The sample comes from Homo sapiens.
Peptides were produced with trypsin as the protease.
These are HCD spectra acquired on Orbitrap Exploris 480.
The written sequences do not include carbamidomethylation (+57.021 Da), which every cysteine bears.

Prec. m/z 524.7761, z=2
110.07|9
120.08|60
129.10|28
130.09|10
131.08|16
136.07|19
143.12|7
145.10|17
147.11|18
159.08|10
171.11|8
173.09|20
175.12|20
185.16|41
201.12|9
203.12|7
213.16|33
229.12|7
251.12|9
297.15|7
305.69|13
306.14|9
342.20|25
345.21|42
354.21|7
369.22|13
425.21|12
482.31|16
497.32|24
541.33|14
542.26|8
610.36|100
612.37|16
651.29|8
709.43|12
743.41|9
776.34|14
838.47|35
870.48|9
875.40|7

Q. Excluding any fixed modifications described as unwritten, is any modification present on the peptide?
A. No, there is none to report.

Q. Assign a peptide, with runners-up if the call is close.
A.
- SAFMAPVPTK (prob. 99%)

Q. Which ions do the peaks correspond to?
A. 120.08 imm F, 129.10 y(1)-H2O+, 130.09 y(1)-NH3+, 131.08 a(2)+, 147.11 y(1)+, 159.08 b(2)+, 306.14 b(3)+, 345.21 y(3)+, 541.33 y(5)+, 612.37 y(6)+, 743.41 y(7)+

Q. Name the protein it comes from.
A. Retinoic acid-induced protein 1 (RAI1, Q7Z5J4), residues 1226 to 1235.